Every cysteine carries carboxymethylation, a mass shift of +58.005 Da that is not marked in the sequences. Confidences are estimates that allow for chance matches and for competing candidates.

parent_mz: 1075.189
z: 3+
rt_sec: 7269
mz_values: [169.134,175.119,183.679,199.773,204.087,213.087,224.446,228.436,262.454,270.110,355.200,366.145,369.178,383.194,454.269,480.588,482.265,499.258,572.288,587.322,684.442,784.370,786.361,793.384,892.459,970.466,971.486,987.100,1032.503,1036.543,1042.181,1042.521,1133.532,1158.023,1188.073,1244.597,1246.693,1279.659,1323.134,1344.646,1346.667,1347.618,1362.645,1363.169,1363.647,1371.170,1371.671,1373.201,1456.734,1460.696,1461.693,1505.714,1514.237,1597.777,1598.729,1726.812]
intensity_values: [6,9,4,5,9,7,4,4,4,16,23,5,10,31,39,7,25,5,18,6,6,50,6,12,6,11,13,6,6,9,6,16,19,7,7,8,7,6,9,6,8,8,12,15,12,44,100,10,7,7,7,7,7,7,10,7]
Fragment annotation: 175.119 = y1 +R | 572.288 = y4 +SYF | 784.370 = y6 +PD | 970.466 = y8 +SV | 1133.532 = y9 +Y | 1347.618 = y11 +N[+0.9840]V | 1461.693 = y12 +N | 1598.729 = y13 +H | 1323.134 = y22^2+ | 1371.671 = y23^2+ +P | 1456.734 = y25^2+ +GL | 971.486 = y25^3+ | 1514.237 = y26^2+ +D | 1042.181 = y27^3+ +P | 369.178 = b4 | 482.265 = b5 +L | 1362.645 = y23-H2O^2+ | 1363.169 = y23-NH3^2+ | 1505.714 = y26-NH3^2+ | 169.134 = a2 | 454.269 = a5 | 213.087 = PD internal | 270.110 = PDG internal | 355.200 = GLPS internal | 383.194 = PDGL internal | 1042.521 = y27^3+ 13C
Top candidate: VPDGLPSALEQLYLEHNN[+0.9840]VYSVPDSYFR, 0.35 / VPDGLPSALEQLYLEHN[+0.9840]NVYSVPDSYFR, 0.25 / VPDGLPSALEQ[+0.9840]LYLEHNNVYSVPDSYFR, 0.15

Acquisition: Sample: Sus scrofa. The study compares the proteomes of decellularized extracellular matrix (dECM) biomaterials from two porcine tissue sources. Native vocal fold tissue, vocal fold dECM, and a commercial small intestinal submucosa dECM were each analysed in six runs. The sample: material: vocal fold; treatment: decellularized. The peptides come from proteins digested with trypsin. Instrument: Orbitrap Fusion.